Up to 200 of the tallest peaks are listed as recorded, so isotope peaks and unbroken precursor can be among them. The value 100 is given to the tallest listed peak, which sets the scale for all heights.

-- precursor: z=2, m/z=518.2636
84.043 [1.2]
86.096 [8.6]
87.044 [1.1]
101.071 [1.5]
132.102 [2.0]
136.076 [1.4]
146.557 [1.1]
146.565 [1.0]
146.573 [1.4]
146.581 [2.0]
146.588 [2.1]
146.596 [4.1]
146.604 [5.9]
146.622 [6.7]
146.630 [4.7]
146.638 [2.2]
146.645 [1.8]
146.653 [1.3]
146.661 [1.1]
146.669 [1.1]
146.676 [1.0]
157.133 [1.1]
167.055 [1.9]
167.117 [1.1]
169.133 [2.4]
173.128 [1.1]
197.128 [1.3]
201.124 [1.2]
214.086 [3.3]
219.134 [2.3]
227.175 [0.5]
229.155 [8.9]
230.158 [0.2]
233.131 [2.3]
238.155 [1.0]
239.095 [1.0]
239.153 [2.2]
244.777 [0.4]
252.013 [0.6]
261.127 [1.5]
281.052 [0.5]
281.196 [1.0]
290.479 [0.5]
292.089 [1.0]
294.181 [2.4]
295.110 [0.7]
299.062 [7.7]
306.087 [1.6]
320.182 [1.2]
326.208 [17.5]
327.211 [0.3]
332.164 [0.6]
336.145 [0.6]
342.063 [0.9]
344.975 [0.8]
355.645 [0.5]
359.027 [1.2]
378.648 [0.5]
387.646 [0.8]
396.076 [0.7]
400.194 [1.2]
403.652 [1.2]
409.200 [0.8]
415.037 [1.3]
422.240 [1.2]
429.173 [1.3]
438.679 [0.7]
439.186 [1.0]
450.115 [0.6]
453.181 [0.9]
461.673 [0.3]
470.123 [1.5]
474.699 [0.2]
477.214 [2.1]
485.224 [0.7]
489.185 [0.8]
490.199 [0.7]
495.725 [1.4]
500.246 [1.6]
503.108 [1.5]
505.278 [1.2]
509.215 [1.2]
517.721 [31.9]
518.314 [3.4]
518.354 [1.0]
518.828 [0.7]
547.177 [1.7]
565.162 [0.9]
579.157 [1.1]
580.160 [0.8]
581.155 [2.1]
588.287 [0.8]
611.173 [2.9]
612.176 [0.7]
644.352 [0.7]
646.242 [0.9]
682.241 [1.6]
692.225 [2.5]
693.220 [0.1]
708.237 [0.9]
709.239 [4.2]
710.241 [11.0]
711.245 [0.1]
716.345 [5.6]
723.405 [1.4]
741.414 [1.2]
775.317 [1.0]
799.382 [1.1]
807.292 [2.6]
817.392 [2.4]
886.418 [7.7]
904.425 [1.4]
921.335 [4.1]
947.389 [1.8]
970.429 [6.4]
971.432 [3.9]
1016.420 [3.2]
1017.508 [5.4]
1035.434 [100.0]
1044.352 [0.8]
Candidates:
* FM[+15.9949]PPVQTSI - high
Modifications: oxidation on M2
Elemental formula: C47H74N10O14S
Theoretical neutral mass: 1034.5107 Da
Explained intensity: 11%
Protein's organism: Homo sapiens
Observed mass: 1034.513 Da
Fragment annotation:
84.043,imm. Q-NH3
86.096,imm. L/I
101.071,imm. Q
132.102,y1
201.124,y2-H2O
219.134,y2
295.110,b2
320.182,y3
588.287,b5
716.345,b6
723.405,y7-H2O
741.414,y7
799.382,b7-H2O
817.392,b7
886.418,b8-H2O
904.425,b8

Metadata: Sample species: Homo sapiens. Keep in mind that nobody digested this sample with a protease before measuring it. Instrument = Orbitrap Fusion.